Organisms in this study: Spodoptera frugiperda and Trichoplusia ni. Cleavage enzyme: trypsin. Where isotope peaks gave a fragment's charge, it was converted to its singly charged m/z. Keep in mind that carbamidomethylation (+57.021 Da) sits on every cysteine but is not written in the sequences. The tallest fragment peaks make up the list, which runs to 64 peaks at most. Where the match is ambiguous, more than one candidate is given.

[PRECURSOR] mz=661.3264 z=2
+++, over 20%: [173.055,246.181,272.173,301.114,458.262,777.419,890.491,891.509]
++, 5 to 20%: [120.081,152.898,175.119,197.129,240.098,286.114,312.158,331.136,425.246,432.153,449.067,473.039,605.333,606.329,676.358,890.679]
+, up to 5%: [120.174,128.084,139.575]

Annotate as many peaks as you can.
y2 (246.181), y4 (458.262), y5 (605.333), y6 (676.358), y7 (777.419), y8 (890.491), b1 (173.055), b2 (301.114), b3 (432.153), int PDV (312.158), immonium F (120.081)

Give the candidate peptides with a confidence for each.
(+43.01)-EQMITAFPDVK (probable)

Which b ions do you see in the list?
b1, b2 and b3.

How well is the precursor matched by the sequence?
m/z (calc) = 661.3265; error = -0.1 ppm.

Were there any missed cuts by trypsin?
Zero.